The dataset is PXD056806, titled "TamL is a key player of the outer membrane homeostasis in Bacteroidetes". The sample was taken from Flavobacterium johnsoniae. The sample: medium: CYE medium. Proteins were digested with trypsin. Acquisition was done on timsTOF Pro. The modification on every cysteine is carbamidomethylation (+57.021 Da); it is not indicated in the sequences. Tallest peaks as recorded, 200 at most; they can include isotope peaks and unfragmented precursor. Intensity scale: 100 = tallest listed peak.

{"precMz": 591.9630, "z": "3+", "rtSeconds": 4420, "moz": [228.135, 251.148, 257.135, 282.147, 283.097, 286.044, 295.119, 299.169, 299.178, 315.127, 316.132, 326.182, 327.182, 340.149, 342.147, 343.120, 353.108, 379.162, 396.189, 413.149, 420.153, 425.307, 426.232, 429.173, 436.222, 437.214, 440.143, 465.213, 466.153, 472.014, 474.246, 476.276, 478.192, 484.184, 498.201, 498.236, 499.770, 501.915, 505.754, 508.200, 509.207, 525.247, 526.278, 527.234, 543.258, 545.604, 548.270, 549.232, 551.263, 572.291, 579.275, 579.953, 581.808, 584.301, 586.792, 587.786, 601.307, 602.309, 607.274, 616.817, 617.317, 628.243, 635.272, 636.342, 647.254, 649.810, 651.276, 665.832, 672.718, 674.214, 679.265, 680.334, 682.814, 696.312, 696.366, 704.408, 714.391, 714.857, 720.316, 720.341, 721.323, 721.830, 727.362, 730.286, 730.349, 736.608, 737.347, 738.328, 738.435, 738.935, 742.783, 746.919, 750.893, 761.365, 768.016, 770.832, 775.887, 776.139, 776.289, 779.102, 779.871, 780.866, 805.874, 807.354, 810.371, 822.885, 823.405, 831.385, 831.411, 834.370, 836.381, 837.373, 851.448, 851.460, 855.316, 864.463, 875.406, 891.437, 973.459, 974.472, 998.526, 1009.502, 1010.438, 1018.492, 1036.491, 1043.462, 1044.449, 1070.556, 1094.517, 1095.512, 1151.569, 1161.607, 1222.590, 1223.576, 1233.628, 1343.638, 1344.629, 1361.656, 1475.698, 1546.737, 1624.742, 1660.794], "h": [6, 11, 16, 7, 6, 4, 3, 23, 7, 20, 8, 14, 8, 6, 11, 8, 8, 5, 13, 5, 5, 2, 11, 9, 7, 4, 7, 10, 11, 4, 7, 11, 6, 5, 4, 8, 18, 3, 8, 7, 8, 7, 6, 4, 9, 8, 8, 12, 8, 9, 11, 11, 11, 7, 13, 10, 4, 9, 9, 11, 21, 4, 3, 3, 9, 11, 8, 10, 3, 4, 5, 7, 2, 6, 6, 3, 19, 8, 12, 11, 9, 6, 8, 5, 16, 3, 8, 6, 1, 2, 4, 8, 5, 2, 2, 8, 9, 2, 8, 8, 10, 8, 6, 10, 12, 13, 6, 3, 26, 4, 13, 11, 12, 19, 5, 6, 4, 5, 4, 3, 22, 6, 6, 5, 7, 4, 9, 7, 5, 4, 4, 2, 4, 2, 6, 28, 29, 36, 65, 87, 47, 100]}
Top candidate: INANEAYFHLFQHGL
Probability: 99%
Chemical formula: C83H116N22O22; Monoisotopic mass: 1772.8635 Da; Error: +2.1 ppm; Explained intensity: 40%; Bonds covered: 11 of 14; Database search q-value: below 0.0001; Organism: Flavobacterium johnsoniae
Matched peaks: 326.182 is y3, 601.307 is y5, 714.391 is y6, 851.448 is y7, 426.232 is y7^2, 998.526 is y8, 499.770 is y8^2, 1161.607 is y9, 616.817 is y10^2, 1361.656 is y11, 1475.698 is y12, 1546.737 is y13, 1660.794 is y14, 228.135 is b2, 299.169 is b3, 437.214 is y4-NH3, 1343.638 is y11-H2O, 1344.629 is y11-NH3, 282.147 is b3-NH3, 396.189 is b4-NH3, 1043.462 is b9-NH3, 1624.742 is b14-H2O, 429.173 is int NANE, 478.192 is int NEAY, 526.278 is int HLFQ